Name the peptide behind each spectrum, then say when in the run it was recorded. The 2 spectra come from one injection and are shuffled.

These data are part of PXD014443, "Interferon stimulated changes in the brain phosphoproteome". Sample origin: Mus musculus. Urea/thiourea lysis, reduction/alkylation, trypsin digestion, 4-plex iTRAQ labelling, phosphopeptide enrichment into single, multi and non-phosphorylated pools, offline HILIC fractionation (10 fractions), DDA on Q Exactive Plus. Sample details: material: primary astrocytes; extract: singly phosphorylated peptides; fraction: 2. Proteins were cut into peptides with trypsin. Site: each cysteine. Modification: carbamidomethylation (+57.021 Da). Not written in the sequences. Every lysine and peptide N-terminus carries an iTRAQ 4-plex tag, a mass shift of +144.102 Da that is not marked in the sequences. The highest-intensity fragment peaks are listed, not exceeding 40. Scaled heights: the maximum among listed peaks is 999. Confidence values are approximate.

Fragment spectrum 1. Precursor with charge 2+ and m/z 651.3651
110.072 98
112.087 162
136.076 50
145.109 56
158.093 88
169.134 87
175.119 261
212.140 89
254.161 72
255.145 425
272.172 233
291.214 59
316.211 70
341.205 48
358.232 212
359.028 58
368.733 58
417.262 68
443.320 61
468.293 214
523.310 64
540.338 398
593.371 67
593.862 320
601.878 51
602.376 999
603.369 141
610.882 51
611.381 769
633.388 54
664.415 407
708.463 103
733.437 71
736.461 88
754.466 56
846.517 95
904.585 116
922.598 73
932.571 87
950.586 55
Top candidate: GRLS[+79.9663]PVPVPR [confident, 99%]
Fragment assignments:
110.072 98 "unassigned"
112.087 162 "R-NH3 immonium"
136.076 50 "unassigned"
145.109 56 "cleaved tag"
158.093 88 "y1-NH3"
169.134 87 "unassigned"
175.119 261 "y1"
212.140 89 "unassigned"
254.161 72 "y2-H2O"
255.145 425 "y2-NH3"
272.172 233 "y2"
291.214 59 "unassigned"
316.211 70 "unassigned"
341.205 48 "b2-NH3"
358.232 212 "b2"
359.028 58 "unassigned"
368.733 58 "b6-H3PO4^2+"
417.262 68 "b7-H3PO4^2+"
443.320 61 "a3"
468.293 214 "y4"
523.310 64 "unassigned"
540.338 398 "b4-H3PO4"
593.371 67 "unassigned"
593.862 320 "unassigned"
601.878 51 "unassigned"
602.376 999 "prec-H3PO4^2+"
603.369 141 "unassigned"
610.882 51 "unassigned"
611.381 769 "unassigned"
633.388 54 "unassigned"
664.415 407 "y6"
708.463 103 "unassigned"
733.437 71 "y7-H3PO4"
736.461 88 "b6-H3PO4"
754.466 56 "unassigned"
846.517 95 "y8-H3PO4"
904.585 116 "unassigned"
922.598 73 "unassigned"
932.571 87 "unassigned"
950.586 55 "unassigned"
RT (min): 79.5

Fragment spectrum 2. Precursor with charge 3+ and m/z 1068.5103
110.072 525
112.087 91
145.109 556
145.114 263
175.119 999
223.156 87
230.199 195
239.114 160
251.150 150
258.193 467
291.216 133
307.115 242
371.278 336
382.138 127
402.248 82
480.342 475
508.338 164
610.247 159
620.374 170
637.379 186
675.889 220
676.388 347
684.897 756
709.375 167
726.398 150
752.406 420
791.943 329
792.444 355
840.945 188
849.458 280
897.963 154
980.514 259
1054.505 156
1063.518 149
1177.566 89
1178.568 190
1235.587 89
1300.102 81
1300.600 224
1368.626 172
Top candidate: LLHEDLDES[+79.9663]DDDVDEKLQPSPNRR [confident, 99%]
Fragment assignments:
110.072 525 "H immonium"
112.087 91 "R-NH3 immonium"
145.109 556 "cleaved tag"
145.114 263 "unassigned"
175.119 999 "y1"
223.156 87 "internal LH-CO"
230.199 195 "a1"
239.114 160 "unassigned"
251.150 150 "internal LH"
258.193 467 "b1"
291.216 133 "unassigned"
307.115 242 "unassigned"
371.278 336 "b2"
382.138 127 "internal HED"
402.248 82 "internal EK"
480.342 475 "a3"
508.338 164 "b3"
610.247 159 "unassigned"
620.374 170 "y9^2+"
637.379 186 "b4"
675.889 220 "y10-H2O^2+"
676.388 347 "y10-NH3^2+"
684.897 756 "y10^2+"
709.375 167 "y6-NH3"
726.398 150 "y6"
752.406 420 "b5"
791.943 329 "y12^2+"
792.444 355 "y12^2+ 13C"
840.945 188 "y13-NH3^2+"
849.458 280 "y13^2+"
897.963 154 "y14-H2O^2+"
980.514 259 "b7"
1054.505 156 "unassigned"
1063.518 149 "y17-H3PO4^2+"
1177.566 89 "y19-H3PO4^2+"
1178.568 190 "unassigned"
1235.587 89 "unassigned"
1300.102 81 "unassigned"
1300.600 224 "unassigned"
1368.626 172 "unassigned"
RT (min): 99.6